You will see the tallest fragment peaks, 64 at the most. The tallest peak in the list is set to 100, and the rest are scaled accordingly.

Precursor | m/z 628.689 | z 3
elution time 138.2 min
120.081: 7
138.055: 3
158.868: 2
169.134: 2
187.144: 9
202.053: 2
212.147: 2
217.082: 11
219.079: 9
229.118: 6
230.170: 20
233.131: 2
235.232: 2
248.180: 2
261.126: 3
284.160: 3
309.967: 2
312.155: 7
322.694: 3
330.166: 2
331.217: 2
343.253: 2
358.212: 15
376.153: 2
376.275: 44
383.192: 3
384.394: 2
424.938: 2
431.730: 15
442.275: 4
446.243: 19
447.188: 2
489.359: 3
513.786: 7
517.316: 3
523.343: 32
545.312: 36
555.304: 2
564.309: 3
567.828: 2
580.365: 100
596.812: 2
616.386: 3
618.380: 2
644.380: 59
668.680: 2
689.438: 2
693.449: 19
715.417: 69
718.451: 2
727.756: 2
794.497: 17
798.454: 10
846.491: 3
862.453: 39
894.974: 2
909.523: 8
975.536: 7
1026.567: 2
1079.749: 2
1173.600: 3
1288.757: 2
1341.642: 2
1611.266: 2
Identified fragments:
580.365  y3
715.417  b5
644.380  b4
376.275  y1
862.453  b6
545.312  b3
523.343  y2
230.170  intact tag
693.449  y4
446.243  b2
794.497  y5
217.082  internal-DT
798.454  b6-CH4SO
219.079  internal-AM[+15.9949]
909.523  y6
975.536  b7
120.081  Imm-F
312.155  internal-LDT-H2O
229.118  internal-LD
1173.600  b9-H2O
616.386  a4
517.316  a3
261.126  internal-M[+15.9949]L
233.131  internal-M[+15.9949]L-CO
376.153  internal-M[+15.9949]LD
447.188  internal-AM[+15.9949]LD
330.166  internal-LDT
1026.567  b8-CH4SO
331.217  b1
Plausible peptides:
1) [+229.1629]-TDVVAM[+15.9949]LDTLGFK[+229.1629]	firm, 99%
Mods: a TMT 6/10/11-plex tag on the N-terminus, oxidation on M6 and a TMT 6/10/11-plex tag on K13 | Molecular formula: C79[13C]8H144N16[15N]2O25S | Share of listed intensity explained: 83% | Species: Drosophila melanogaster | Stretches of unproven order: none

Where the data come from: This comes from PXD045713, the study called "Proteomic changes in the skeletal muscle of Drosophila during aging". The sample is from Drosophila melanogaster. The sample: run type: fraction series; strain: w1118; material: thorax (skeletal muscle), male; mixed conditions: age 1 week and 8 weeks; fraction: 10. Digestion was done with trypsin. Instrument: Orbitrap Fusion (fragmentation by HCD).